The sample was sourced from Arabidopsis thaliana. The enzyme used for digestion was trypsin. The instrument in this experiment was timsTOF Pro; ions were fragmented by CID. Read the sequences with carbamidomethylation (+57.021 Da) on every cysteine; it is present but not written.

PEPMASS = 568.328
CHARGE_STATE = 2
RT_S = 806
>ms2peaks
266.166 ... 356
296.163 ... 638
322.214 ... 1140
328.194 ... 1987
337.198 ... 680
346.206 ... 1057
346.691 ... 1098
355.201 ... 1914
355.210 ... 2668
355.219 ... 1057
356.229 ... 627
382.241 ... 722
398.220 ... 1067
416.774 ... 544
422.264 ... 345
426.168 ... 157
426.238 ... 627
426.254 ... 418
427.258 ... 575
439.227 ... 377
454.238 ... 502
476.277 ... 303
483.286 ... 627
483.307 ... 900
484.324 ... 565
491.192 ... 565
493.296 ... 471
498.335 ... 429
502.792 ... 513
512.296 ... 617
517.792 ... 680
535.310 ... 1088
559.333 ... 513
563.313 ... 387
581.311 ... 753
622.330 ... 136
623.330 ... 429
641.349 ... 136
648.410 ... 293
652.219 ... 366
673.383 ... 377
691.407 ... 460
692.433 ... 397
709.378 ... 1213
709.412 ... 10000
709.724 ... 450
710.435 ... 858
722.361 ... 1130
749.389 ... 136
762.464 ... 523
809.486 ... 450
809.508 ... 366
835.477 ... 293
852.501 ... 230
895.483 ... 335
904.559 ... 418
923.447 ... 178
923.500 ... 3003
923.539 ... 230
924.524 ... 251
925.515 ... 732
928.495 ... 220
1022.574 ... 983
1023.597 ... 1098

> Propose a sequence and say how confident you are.
LVDVPEKAHK, 0.99

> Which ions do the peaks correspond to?
355.21 (y3), 483.31 (y4), 709.41 (y6), 355.20 (y6++), 923.50 (y8), 1022.57 (y9), 328.19 (b3), 427.26 (b4), 852.50 (b8), 337.20 (y3-H2O), 691.41 (y6-H2O), 346.21 (y6-H2O++), 346.69 (y6-NH3++), 502.79 (y9-H2O++), 835.48 (b8-NH3), 559.33 (precursor-H2O++), 426.24 (int. PEKA)

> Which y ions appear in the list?
y3, y4, y6, y8 and y9.

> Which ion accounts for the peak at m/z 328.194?
Peak m/z 328.194 -> b3: the first 3 residues (LVD), charge 1+.

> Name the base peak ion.
The signal at m/z 709.412 is annotated y6: the last 6 residues (PEKAHK), charge 1+.

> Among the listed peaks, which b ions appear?
b3, b4 and b8.